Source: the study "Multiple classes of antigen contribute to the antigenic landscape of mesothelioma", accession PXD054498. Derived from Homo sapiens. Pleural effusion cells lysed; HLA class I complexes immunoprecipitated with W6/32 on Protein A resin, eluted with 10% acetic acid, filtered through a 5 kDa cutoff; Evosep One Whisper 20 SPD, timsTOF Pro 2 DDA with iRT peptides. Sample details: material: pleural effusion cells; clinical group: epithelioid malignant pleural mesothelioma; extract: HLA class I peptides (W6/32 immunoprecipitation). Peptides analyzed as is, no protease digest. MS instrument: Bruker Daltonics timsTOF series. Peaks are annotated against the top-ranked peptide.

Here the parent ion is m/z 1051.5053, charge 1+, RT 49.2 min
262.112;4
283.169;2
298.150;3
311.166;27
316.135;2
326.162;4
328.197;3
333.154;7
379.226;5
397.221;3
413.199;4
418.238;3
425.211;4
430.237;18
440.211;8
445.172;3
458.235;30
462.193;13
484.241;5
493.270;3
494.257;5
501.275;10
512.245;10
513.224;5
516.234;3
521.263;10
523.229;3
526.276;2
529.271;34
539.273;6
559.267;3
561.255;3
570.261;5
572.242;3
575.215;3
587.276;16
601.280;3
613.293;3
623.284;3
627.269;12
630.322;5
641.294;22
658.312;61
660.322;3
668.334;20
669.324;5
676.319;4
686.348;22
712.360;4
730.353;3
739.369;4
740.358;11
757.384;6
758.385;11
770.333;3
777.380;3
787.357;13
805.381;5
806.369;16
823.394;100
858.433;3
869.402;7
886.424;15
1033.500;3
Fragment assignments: y4 at 513.224, y5 at 627.269, y7 at 823.394, b3 at 326.162, b5 at 539.273, b6 at 686.348, b7 at 757.384, b8 at 886.424, y7-H2O at 805.381, y7-NH3 at 806.369, b5-H2O at 521.263, b6-H2O at 668.334, b6-NH3 at 669.324, b7-H2O at 739.369, b7-NH3 at 740.358, b8-NH3 at 869.402, a8 at 858.433, p-H2O at 1033.500, int. PVN at 311.166, int. NFA at 333.154, int. PVNF at 458.235, int. NFAE at 462.193, int. PVNFA at 529.271, int. PVNFAE at 658.312
Ranked matches:
* EVPVNFAEF (prob. 99%)
Modified residues: none
Chemical formula: C50H70N10O15
Theoretical neutral mass: 1050.5022 Da
Intensity explained: 66%
Backbone bonds with an ion: 7 of 8
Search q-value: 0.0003
Order not shown by the fragments: E1-V2